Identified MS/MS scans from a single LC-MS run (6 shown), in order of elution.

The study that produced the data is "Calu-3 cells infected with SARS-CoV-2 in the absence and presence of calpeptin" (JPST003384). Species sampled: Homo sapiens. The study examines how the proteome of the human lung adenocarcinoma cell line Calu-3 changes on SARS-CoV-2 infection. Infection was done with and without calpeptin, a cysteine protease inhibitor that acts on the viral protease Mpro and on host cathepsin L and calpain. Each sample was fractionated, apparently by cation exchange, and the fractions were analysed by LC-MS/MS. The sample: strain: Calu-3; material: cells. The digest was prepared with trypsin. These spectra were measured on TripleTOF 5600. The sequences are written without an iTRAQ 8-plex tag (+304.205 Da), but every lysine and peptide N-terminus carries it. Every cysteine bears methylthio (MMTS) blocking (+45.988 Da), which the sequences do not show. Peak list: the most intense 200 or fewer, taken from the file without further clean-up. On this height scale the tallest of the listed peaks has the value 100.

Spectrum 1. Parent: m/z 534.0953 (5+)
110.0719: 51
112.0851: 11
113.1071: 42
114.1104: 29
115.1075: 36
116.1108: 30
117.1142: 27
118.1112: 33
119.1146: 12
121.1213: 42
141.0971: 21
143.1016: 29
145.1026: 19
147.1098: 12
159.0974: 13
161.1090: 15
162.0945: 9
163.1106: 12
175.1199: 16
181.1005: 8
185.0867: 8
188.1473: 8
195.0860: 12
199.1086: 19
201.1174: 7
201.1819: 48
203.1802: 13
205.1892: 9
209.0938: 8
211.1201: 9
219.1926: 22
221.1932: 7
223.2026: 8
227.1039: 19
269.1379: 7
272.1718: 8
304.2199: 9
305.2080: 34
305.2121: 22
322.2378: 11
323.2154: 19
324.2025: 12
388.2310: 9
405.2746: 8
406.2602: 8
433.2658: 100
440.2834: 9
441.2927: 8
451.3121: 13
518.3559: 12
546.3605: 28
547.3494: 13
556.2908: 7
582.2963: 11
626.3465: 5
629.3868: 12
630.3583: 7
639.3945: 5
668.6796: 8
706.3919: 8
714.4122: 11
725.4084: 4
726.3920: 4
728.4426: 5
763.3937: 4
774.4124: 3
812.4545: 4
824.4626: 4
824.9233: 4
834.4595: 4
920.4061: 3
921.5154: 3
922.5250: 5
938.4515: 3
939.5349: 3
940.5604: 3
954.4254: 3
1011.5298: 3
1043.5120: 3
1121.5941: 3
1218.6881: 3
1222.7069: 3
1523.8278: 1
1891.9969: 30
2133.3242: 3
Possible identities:
  QLTQPETHFGREPAAAISRPR [0.90]
PTMs: only the fixed ones | Intensity explained: 48% | From protein: Drebrin-like protein (DBNL, Q9UJU6) | Organism: Homo sapiens
Matched peaks: 110.0719: Imm-H, 113.1071: reporter, 114.1104: reporter, 115.1075: reporter, 116.1108: reporter, 117.1142: reporter, 118.1112: reporter, 119.1146: reporter, 121.1213: reporter, 175.1199: y1+, 272.1718: y2+, 305.2121: intact tag, 405.2746: a1+, 433.2658: b1+, 518.3559: a2+, 546.3605: b2+, 629.3868: b3-H2O+, 714.4122: y13++, 774.4124: y14-NH3++, 824.4626: y8-NH3+, 824.9233: y15-NH3++, 921.5154: y9-NH3+, 1011.5298: b16-NH3++, 1891.9969: y17+

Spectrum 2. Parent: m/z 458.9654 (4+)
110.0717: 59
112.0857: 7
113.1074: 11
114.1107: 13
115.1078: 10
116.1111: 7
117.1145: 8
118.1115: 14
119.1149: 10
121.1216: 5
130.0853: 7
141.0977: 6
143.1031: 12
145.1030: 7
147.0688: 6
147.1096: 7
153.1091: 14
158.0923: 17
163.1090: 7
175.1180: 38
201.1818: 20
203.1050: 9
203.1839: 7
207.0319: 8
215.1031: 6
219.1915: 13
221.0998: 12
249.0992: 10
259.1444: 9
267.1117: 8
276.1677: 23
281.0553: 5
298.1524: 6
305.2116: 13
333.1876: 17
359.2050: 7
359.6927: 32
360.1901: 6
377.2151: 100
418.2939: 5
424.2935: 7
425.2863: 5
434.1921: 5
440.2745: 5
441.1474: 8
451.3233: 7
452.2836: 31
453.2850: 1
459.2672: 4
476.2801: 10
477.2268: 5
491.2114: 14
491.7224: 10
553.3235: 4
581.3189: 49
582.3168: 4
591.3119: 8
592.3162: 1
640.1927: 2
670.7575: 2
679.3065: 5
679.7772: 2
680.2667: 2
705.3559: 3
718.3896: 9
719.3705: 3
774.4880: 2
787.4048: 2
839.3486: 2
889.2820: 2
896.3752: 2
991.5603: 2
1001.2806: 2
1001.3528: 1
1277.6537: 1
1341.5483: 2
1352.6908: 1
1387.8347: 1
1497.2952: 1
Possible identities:
  FEHCNFNDVTTR [0.99]
PTMs: only the fixed ones | Intensity explained: 67% | From protein: CD59 glycoprotein (CD59, P13987) | Organism: Homo sapiens
Matched peaks: 110.0717: Imm-H, 112.0857: Imm-R-NH3, 113.1074: reporter, 114.1107: reporter, 115.1078: reporter, 116.1111: reporter, 117.1145: reporter, 118.1115: reporter, 119.1149: reporter, 121.1216: reporter, 158.0923: y1-NH3+, 175.1180: y1+, 215.1031: DV internal, 259.1444: y2-NH3+, 276.1677: y2+, 305.2116: intact tag, 359.2050: y3-H2O+, 359.6927: b3++, 377.2151: y3+, 424.2935: a1+, 434.1921: b4++, 452.2836: b1+, 453.2850: b1+ isotope, 476.2801: y4+, 491.2114: b5++, 553.3235: a2+, 581.3189: b2+, 582.3168: b2+ isotope, 591.3119: y5+, 592.3162: y5+ isotope, 670.7575: b8-NH3++, 705.3559: y6+, 718.3896: b3+

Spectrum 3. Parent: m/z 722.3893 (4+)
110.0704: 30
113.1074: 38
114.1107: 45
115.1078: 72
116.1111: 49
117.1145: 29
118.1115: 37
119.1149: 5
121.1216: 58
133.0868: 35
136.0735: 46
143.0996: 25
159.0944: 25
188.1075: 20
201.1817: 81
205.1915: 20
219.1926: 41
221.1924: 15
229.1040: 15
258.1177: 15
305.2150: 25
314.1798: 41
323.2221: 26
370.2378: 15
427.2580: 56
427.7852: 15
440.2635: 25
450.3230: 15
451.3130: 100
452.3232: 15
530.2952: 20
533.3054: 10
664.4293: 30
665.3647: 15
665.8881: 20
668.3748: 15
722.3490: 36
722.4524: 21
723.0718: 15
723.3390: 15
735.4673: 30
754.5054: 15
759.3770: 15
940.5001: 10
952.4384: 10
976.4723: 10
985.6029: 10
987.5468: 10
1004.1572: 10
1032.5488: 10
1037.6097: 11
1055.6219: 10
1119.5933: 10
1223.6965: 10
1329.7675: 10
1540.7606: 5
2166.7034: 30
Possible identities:
  GAHGIIVVYDVTDQESYANVK [0.90]
PTMs: only the fixed ones | Intensity explained: 50% | From protein: Ras-related protein Rab-1B (RAB1B, Q9H0U4) | Organism: Homo sapiens
Matched peaks: 110.0704: Imm-H, 113.1074: reporter, 114.1107: reporter, 115.1078: reporter, 116.1111: reporter, 117.1145: reporter, 118.1115: reporter, 119.1149: reporter, 121.1216: reporter, 136.0735: Imm-Y, 305.2150: intact tag, 314.1798: b4++, 427.2580: b6++, 451.3130: y1+, 664.4293: y3+, 665.3647: b10++, 735.4673: y4+, 1329.7675: b10+, 1540.7606: y11-NH3+

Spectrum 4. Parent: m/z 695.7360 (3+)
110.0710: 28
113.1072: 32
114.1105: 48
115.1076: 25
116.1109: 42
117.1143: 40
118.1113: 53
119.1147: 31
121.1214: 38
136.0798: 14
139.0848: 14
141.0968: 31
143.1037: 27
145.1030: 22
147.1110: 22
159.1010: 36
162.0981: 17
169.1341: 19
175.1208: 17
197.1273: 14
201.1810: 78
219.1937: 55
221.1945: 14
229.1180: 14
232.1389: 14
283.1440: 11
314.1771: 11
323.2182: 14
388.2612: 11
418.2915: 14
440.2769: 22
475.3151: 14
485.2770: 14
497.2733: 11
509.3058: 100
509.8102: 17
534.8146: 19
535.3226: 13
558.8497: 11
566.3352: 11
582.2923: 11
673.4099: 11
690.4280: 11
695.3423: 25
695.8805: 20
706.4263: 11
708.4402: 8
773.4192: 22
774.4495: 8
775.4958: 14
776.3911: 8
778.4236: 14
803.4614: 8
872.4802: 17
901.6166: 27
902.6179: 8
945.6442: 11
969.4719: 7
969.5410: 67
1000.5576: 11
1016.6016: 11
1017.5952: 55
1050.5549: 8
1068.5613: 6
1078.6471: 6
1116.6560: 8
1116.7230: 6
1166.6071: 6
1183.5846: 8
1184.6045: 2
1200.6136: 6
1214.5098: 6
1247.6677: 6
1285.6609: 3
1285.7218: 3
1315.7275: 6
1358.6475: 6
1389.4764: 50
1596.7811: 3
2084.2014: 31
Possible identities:
  RTGAIVDVPVGEELLGR [0.90]
PTMs: only the fixed ones | Intensity explained: 45% | From protein: ATP synthase F(1) complex subunit alpha, mitochondrial (ATP5F1A, P25705) | Organism: Homo sapiens
Matched peaks: 113.1072: reporter, 114.1105: reporter, 115.1076: reporter, 116.1109: reporter, 117.1143: reporter, 118.1113: reporter, 119.1147: reporter, 121.1214: reporter, 175.1208: y1+, 232.1389: y2+, 485.2770: y9++, 509.3058: b7++, 509.8102: b7++ isotope, 534.8146: y10++, 558.8497: b8++, 673.4099: b4-NH3+, 690.4280: b4+, 773.4192: y7+, 872.4802: y8+, 969.5410: y9+, 1000.5576: b7-NH3+, 1017.5952: b7+, 1116.6560: b8+, 1166.6071: y11-NH3+

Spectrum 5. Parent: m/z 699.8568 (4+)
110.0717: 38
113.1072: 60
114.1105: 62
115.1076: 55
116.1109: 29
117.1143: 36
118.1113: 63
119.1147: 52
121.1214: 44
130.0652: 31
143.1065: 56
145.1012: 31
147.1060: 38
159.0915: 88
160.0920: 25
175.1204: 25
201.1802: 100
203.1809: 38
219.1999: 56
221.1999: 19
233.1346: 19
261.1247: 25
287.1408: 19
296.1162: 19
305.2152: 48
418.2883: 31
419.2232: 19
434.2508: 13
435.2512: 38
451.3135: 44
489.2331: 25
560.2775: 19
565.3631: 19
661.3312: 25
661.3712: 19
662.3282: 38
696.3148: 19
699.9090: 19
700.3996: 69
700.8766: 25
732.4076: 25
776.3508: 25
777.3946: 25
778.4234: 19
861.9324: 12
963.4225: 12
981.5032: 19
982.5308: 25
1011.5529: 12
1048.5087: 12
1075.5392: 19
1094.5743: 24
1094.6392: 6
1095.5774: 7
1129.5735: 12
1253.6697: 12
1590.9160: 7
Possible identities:
  EVMVDDRLVTMQIWDTAGQER [0.90]
PTMs: only the fixed ones | Intensity explained: 35% | From protein: Ras-related protein Rab-7a (RAB7A, P51149) | Organism: Homo sapiens
Matched peaks: 113.1072: reporter, 114.1105: reporter, 115.1076: reporter, 116.1109: reporter, 117.1143: reporter, 118.1113: reporter, 119.1147: reporter, 121.1214: reporter, 159.0915: Imm-W, 175.1204: y1+, 434.2508: b1+, 489.2331: y4+, 560.2775: y5+, 661.3312: y6+, 776.3508: y7+

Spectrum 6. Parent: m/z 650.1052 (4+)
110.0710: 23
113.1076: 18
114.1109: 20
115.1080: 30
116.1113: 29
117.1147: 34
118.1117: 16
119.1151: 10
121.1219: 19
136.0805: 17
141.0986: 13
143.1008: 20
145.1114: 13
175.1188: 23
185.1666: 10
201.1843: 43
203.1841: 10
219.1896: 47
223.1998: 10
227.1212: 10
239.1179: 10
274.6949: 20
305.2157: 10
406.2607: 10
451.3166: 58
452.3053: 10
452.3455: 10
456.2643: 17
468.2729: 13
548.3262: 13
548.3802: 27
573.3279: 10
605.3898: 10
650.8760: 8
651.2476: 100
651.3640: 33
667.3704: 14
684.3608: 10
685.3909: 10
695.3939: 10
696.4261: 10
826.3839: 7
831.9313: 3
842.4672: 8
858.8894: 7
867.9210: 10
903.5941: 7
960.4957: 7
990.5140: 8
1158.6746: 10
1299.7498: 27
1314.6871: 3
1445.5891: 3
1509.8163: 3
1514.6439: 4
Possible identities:
  YQVFFFGTHETAFLGPK [0.90]
PTMs: only the fixed ones | Intensity explained: 32% | From protein: Hepatoma-derived growth factor (HDGF, P51858) | Organism: Homo sapiens
Matched peaks: 110.0710: Imm-H, 113.1076: reporter, 114.1109: reporter, 115.1080: reporter, 116.1113: reporter, 117.1147: reporter, 118.1117: reporter, 119.1151: reporter, 121.1219: reporter, 451.3166: y1+, 468.2729: b1+, 605.3898: y3+, 695.3939: b3+, 842.4672: b4+